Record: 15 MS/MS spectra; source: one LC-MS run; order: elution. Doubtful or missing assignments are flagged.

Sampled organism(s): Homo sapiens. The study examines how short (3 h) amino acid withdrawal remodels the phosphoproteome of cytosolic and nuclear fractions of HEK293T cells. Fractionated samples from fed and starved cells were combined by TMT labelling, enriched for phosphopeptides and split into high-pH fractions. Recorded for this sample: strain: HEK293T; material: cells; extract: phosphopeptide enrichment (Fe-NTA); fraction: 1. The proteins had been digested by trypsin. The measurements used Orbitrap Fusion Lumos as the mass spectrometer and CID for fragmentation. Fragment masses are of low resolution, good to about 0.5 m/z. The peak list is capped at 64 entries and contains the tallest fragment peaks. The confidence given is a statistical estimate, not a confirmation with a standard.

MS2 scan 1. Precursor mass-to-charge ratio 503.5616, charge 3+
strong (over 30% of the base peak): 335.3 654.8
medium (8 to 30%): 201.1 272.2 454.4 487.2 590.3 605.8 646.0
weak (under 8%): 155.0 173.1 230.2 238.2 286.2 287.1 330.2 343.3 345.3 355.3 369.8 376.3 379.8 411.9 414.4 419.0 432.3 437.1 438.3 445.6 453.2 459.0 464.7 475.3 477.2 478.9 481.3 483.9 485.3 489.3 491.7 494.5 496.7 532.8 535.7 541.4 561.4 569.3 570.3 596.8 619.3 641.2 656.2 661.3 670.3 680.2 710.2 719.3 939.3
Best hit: not identified
Measured neutral mass: 1507.663 Da

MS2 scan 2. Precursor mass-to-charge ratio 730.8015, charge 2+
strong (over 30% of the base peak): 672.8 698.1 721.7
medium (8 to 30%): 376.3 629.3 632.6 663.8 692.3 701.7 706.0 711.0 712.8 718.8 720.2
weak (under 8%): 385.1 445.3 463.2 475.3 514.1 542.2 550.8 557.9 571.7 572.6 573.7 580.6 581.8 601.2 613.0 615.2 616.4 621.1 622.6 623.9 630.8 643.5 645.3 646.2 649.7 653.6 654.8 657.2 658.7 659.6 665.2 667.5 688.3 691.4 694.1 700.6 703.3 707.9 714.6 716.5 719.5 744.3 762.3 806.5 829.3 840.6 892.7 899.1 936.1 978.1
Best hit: (+42.01)-SSPMPDC(+57.02)T(+79.97)SK(+229.16)
How sure: less likely
Competing matches: (+42.01)-SSPMPDC(+57.02)TS(+79.97)K(+229.16) (less likely)
Localization is not certain.
Measured neutral mass: 1459.588 Da
Explained peaks under the best match: {"721.7": "p-H2O++", "629.3": "a6", "376.3": "y1", "657.2": "b6", "542.2": "b5", "463.2": "y2"}

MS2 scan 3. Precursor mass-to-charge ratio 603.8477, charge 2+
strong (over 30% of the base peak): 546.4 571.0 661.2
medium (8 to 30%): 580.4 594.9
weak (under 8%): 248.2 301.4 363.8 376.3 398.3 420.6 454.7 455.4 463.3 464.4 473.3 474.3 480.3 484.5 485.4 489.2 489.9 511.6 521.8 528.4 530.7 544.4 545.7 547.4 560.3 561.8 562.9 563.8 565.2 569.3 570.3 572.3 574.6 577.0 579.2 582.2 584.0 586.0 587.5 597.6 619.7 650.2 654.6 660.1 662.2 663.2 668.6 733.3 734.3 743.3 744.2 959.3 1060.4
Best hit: none found
Measured neutral mass: 1205.681 Da

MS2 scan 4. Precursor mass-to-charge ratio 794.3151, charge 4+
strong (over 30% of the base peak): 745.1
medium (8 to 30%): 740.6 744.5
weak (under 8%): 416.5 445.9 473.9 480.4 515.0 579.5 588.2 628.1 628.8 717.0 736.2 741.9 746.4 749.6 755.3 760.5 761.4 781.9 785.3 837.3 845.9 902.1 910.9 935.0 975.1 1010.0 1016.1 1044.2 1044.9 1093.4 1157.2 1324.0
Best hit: unknown
Measured neutral mass: 3173.231 Da

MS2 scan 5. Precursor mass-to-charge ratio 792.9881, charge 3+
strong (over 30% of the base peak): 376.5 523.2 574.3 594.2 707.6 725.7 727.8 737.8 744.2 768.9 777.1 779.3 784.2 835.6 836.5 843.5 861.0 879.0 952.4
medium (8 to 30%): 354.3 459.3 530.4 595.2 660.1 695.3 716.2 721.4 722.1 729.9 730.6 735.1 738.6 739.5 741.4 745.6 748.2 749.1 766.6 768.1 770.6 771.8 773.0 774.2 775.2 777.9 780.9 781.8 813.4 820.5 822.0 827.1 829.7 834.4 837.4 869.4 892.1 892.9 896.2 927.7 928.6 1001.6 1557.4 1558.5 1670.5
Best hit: no reliable match
Measured neutral mass: 2375.942 Da

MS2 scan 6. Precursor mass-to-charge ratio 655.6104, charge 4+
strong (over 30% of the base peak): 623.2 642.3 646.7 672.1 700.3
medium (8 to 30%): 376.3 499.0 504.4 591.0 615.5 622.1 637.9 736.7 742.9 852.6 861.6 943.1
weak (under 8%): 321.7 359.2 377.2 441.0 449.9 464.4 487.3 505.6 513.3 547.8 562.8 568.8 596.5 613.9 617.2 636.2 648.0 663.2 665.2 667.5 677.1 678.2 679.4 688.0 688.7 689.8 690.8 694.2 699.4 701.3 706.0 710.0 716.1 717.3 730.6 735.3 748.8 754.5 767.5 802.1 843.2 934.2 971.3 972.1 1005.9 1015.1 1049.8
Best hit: none found
Measured neutral mass: 2618.412 Da

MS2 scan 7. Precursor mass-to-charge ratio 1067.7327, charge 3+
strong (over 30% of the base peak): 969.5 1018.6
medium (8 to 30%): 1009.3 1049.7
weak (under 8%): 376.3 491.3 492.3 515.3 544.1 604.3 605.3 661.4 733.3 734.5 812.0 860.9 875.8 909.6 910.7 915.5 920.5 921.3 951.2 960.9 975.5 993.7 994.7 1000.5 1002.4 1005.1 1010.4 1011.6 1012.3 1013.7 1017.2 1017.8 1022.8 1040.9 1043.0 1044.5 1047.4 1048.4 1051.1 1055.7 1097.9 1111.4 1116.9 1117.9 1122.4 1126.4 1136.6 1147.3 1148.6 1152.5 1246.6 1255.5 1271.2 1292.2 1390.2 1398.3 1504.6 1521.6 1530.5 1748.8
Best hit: unidentified
Measured neutral mass: 3200.176 Da

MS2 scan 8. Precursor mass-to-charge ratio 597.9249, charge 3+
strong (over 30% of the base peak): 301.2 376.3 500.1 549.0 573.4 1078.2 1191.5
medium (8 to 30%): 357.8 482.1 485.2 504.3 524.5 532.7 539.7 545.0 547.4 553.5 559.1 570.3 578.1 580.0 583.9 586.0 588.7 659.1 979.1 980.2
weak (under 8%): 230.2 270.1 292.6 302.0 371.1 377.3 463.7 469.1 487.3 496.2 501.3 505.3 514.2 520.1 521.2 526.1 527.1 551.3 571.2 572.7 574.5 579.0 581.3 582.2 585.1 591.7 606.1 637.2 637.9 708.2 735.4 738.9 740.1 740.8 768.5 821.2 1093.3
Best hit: no reliable match
Measured neutral mass: 1790.753 Da

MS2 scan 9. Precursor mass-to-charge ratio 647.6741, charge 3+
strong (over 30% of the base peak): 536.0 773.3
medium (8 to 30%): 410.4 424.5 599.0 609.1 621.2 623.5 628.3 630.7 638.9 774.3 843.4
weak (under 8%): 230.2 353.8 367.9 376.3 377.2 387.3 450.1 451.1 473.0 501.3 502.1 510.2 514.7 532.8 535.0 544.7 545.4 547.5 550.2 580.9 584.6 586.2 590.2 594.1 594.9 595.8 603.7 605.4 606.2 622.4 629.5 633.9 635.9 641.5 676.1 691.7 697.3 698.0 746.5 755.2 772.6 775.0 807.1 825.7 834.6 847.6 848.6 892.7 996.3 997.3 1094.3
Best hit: (+229.16)-FK(+229.16)IPGS(+79.97)PPESMGR
How sure: more likely than not
Competing matches: none found
Measured neutral mass: 1940.000 Da
Explained peaks: {"536.0": "b6-H3PO4++", "773.3": "y7", "424.5": "b3++", "774.3": "y7 isotope", "367.9": "b2++", "996.3": "y10-H3PO4", "584.6": "b7-H3PO4++", "697.3": "b9-H3PO4++", "847.6": "b3", "501.3": "b5++", "746.5": "b9++", "676.1": "y6", "387.3": "y7++", "848.6": "b3 isotope"}

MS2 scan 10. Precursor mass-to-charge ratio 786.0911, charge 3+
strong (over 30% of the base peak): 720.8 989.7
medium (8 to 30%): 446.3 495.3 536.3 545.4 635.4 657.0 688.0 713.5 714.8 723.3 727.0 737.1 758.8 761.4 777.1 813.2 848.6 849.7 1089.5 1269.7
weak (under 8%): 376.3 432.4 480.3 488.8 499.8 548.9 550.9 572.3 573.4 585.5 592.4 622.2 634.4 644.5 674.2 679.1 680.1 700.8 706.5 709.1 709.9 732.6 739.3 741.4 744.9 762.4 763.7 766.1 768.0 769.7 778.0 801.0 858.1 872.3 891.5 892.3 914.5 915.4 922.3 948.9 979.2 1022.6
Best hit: (+229.16)-K(+229.16)FELLPT(+79.97)PPLS(+79.97)PSRR
How sure: more likely than not
Competing matches: (+229.16)-K(+229.16)FELLPT(+79.97)PPLSPS(+79.97)RR (less likely)
Localization is not certain.
Measured neutral mass: 2355.251 Da
Explained peaks under the best match: {"989.7": "y8", "635.4": "b7-H3PO4++", "545.4": "b5++", "446.3": "y8-H3PO4++", "1089.5": "b5", "495.3": "y8++", "1269.7": "b7-H3PO4", "891.5": "y8-H3PO4", "634.4": "y10++", "706.5": "a2", "732.6": "b9-H3PO4++"}

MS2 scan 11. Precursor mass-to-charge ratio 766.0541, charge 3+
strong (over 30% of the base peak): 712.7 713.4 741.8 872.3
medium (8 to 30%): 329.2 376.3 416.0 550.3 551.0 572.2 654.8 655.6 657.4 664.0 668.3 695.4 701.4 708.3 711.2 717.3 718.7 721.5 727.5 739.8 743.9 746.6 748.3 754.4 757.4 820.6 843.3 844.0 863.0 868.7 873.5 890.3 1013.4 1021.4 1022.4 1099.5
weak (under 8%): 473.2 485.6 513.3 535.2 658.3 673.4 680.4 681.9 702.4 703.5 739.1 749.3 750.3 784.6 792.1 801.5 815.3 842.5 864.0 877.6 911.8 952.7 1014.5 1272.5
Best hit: (+229.16)-AQPFAQPPGPWPLS(+79.97)SPGPR
How sure: more likely than not
Competing matches: (+229.16)-AQPFAQPPGPWPLSS(+79.97)PGPR (less likely)
Localization is not certain.
Measured neutral mass: 2295.140 Da
Explained peaks under the best match: {"712.7": "y13++", "872.3": "b6", "873.5": "b6 isotope", "890.3": "y8", "329.2": "y3", "843.3": "b14-H3PO4++", "664.0": "y13-H3PO4++ or y12++", "1013.4": "b17++", "680.4": "y6", "513.3": "y5", "673.4": "b4"}

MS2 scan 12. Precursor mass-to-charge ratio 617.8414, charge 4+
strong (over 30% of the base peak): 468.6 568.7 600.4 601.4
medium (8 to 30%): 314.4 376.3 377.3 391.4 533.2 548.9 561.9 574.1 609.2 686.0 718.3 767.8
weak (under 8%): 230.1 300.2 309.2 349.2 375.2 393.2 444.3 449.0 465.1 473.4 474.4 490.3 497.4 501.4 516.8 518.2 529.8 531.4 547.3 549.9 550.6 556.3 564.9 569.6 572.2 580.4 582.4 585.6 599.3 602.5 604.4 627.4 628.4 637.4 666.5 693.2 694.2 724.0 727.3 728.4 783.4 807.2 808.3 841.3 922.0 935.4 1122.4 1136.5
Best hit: (+229.16)-GRRGESGPPGQPGPQGPPGPK(+229.16)
How sure: more likely than not
Competing matches: none found
Measured neutral mass: 2467.336 Da
Explained peaks: {"376.3": "y1", "609.2": "y4-H2O or b17-NH3+++", "314.4": "y4++", "391.4": "y6++", "473.4": "y2", "627.4": "y4", "599.3": "b3", "474.4": "y2 isotope"}

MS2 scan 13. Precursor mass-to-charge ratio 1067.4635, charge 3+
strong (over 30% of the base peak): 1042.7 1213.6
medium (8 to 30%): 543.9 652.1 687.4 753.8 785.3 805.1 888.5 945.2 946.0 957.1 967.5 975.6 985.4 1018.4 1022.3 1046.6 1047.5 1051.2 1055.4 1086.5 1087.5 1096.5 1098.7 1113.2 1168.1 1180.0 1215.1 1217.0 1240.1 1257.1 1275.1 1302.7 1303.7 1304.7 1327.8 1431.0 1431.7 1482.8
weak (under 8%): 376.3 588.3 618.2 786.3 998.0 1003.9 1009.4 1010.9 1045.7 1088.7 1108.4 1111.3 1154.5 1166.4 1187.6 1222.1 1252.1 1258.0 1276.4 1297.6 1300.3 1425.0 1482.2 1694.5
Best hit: none found
Measured neutral mass: 3199.369 Da

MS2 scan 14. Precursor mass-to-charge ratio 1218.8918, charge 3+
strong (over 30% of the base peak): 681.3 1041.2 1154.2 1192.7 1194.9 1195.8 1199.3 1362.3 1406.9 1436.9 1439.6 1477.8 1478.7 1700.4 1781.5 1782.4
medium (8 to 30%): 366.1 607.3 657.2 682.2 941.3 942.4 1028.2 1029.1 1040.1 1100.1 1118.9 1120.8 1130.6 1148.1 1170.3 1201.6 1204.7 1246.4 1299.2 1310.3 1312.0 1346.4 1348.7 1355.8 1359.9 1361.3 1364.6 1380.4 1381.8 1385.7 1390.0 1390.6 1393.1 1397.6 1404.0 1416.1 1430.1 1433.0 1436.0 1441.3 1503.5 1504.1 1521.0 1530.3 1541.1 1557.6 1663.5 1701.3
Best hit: none found
Measured neutral mass: 3653.654 Da

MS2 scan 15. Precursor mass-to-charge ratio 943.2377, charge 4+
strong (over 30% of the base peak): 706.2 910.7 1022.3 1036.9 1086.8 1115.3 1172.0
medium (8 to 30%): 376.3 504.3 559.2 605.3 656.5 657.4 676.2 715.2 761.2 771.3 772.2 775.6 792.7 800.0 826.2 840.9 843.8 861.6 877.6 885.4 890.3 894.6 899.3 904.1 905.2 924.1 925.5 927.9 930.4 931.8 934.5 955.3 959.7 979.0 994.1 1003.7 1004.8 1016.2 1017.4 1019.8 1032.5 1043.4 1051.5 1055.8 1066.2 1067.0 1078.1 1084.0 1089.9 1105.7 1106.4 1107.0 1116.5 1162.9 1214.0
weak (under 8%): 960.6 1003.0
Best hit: (+229.16)-MVVPTQSAQGTVIGSS(+79.97)PQMSGMAALAAAAAATQK(+229.16)
How sure: more likely than not
Competing matches: (+229.16)-MVVPTQSAQGTVIGSSPQMS(+79.97)GMAALAAAAAATQK(+229.16) (less likely); (+229.16)-MVVPTQSAQGTVIGS(+79.97)SPQMSGMAALAAAAAATQK(+229.16) (less likely)
Localization is not certain.
Measured neutral mass: 3768.922 Da
Explained peaks under the best match: {"1172.0": "y22++", "1115.3": "y21++", "910.7": "y17++", "1086.8": "y20++", "559.2": "b3", "376.3": "y1", "605.3": "y3", "504.3": "y2", "1066.2": "y21-H3PO4++", "676.2": "y4", "885.4": "b6", "1043.4": "y19++ or b8", "959.7": "y18++"}